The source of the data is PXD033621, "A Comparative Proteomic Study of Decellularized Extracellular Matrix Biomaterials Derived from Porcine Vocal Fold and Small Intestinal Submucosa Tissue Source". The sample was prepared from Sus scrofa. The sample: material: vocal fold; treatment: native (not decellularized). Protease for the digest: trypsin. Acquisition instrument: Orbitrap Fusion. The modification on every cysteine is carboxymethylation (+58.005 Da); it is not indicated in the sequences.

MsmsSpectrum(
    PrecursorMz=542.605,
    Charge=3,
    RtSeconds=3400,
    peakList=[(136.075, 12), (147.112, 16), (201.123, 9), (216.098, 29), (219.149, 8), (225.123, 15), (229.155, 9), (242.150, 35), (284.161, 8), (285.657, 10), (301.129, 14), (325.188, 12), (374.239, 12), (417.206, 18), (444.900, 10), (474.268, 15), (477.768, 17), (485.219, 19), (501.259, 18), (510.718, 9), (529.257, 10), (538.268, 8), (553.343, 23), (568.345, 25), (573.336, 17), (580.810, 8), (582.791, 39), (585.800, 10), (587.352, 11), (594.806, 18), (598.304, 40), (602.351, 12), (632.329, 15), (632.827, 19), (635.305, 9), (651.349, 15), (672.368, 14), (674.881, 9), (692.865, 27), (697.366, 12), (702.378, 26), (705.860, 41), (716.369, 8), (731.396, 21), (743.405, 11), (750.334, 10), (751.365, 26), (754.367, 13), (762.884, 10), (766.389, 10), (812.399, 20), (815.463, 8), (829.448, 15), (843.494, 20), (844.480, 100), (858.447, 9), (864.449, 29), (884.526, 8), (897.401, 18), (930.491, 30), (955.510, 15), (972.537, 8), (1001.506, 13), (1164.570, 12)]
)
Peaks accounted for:
- 147.11: y1
- 751.37: y6
- 864.45: y7
- 1001.51: y8
- 501.26: y8²⁺
- 1164.57: y9
- 582.79: y9²⁺
- 632.33: y10²⁺
- 705.86: y11²⁺
- 762.88: y12²⁺
- 216.10: b2
- 754.37: y12-NH3²⁺
- 136.08: imm. Y
- 632.83: y10²⁺ 13C
Sequences that fit:
  TNFVYHLSDLCKK | very strong
Modified residues: only the fixed ones
Theoretical neutral mass: 1624.7919 Da
Species: Sus scrofa